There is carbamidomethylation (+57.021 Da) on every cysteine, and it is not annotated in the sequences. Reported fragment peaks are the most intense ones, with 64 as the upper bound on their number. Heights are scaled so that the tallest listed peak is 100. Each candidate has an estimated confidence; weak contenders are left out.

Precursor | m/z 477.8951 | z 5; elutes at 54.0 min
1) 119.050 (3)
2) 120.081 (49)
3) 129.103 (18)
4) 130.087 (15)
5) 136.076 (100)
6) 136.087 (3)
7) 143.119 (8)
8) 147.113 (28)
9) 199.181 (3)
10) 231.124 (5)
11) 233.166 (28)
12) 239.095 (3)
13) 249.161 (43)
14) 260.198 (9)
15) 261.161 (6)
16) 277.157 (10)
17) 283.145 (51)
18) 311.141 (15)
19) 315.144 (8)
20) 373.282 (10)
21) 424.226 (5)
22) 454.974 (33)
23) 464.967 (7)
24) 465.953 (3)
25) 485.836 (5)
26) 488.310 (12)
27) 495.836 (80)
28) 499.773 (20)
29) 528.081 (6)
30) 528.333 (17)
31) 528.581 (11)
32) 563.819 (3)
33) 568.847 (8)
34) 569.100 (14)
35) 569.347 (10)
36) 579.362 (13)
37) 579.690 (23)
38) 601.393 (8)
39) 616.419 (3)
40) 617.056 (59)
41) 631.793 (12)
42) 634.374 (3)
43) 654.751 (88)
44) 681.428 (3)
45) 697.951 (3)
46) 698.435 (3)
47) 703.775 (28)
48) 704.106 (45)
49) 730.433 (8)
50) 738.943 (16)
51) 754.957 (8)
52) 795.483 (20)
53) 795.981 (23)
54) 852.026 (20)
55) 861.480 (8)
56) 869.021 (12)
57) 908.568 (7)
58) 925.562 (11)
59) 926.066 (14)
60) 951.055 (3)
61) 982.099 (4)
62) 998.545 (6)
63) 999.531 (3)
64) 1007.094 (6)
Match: IYFLLVRIKIKHMEIDIIK (99%)
Modifications: none
Molecular formula: C115H193N27O25S
Monoisotopic mass: 2384.4382 Da
Matched intensity: 62%
Organism: Homo sapiens
Residues whose order the peaks leave open: I1-Y2, V6-I10
Fragment matches:
120.081  F immonium
129.103  y1-H2O
130.087  y1-NH3
136.076  Y immonium
147.113  y1
233.166  int. FL-CO
249.161  a2
260.198  y2
261.161  int. FL
277.157  b2
283.145  int. YF-CO
311.141  int. YF
373.282  y3
424.226  b3
488.310  y4
499.773  y8^2+
563.819  y9^2+
579.362  y14^3+
601.393  y5
617.056  y15^3+
654.751  y16^3+
703.775  y17^3+
704.106  y17^3+ isotope
730.433  y6
861.480  y7
998.545  y8
1007.094  b16^2+

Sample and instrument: This sample is of Homo sapiens origin. The digest was prepared with trypsin. Note that fragmentation was by HCD.